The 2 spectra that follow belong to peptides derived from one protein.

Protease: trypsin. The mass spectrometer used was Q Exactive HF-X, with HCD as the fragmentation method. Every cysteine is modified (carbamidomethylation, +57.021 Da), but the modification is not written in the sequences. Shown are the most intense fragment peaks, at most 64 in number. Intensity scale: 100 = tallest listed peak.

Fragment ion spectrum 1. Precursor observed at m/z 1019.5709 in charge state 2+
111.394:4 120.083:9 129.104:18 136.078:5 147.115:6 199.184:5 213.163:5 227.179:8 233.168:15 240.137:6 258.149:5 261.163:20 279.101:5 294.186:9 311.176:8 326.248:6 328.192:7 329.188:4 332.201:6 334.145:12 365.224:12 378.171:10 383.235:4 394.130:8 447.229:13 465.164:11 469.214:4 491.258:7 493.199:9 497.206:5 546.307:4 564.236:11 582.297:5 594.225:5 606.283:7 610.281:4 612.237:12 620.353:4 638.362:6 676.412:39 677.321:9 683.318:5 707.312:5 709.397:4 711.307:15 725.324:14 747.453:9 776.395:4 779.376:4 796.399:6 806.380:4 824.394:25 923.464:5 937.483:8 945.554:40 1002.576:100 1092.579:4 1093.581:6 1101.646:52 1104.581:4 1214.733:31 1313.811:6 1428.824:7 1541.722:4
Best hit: IFADYDVIVGPTAPTIAFK 90%
Assignments:
- y_10+, 1002.576
- y_11+, 1101.646
- y_9+, 945.554
- y_6+, 676.412
- y_12+, 1214.733
- b_7+, 824.394
- b_2+, 261.163
- y_1-H2O+, 129.104
- a_2+, 233.168
- b_6+, 725.324
- b_4+, 447.229
- y_3+, 365.224
- internal FAD, 334.145
- internal ADYD, 465.164
- internal YDV, 378.171
- y_2+, 294.186
- imm. F, 120.083
- internal DYDV, 493.199
- y_7+, 747.453
- b_8+, 937.483
- internal DYD, 394.130
- internal YDVI, 491.258
- internal DVI, 328.192
- y_14+, 1428.824
- a_7+, 796.399
- y_13+, 1313.811
- b_3+, 332.201
- y_1+, 147.115
- b_10+, 1093.581
- imm. Y, 136.078
- b_6-H2O+, 707.312
- internal DY, 279.101
- internal VI, 213.163
- internal FADY, 497.206
- b_7-H2O+, 806.380
- internal APTI, 383.235

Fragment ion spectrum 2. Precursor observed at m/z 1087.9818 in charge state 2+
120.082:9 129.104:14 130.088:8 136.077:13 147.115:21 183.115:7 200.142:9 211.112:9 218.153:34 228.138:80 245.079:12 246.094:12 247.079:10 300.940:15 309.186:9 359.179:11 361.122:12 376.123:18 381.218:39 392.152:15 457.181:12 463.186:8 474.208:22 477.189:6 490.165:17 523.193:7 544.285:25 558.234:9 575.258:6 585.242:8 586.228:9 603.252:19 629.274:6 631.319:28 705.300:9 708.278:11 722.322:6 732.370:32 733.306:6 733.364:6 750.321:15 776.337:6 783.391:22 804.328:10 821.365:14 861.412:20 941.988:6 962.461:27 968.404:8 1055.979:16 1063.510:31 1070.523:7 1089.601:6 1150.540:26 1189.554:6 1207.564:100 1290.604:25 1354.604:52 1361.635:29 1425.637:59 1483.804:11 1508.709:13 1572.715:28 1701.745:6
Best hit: LNMDEFAM[+15.9949]GSTTETSYYAK 99%
Assignments:
- y_11+, 1207.564
- b_2+, 228.138
- y_13+, 1425.637
- y_12+, 1354.604
- y_3+, 381.218
- y_2+, 218.153
- y_6+, 732.370
- y_9+, 1063.510
- y_13-CH4SO+, 1361.635
- y_5+, 631.319
- y_14+, 1572.715
- y_8+, 962.461
- y_10+, 1150.540
- y_4+, 544.285
- y_12-CH4SO+, 1290.604
- b_4+, 474.208
- y_1+, 147.115
- y_7+, 861.412
- b_5+, 603.252
- internal MDE, 376.123
- internal NMDE, 490.165
- p-CH4SO++, 1055.979
- internal DEF, 392.152
- b_6+, 750.321
- y_1-H2O+, 129.104
- b_7+, 821.365
- y_14-CH4SO+, 1508.709
- imm. Y, 136.077
- internal NM, 246.094
- internal NMD, 361.122
- b_4-NH3+, 457.181
- internal DE, 245.079
- b_3+, 359.179
- internal MD, 247.079
- b_7-NH3+, 804.328
- imm. F, 120.082
- a_2+, 200.142
- b_2-NH3+, 211.112
- b_5-NH3+, 586.228
- y_1-NH3+, 130.088
- b_8+, 968.404
- b_5-H2O+, 585.242
- internal DEFA, 463.186
- internal MDEF, 523.193
- y_15+, 1701.745
- y_11-H2O+, 1189.554
- a_5+, 575.258

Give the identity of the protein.
Glutamyl-tRNA(Gln) amidotransferase subunit A (gatA, A0A1D2L951, Brochothrix thermosphacta).

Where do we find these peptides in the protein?
LNMDEFAMGSTTETSYYAK (120-138), IFADYDVIVGPTAPTIAFK (390-408).

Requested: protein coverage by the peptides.
Sequence coverage: 38/483 residues, 8%.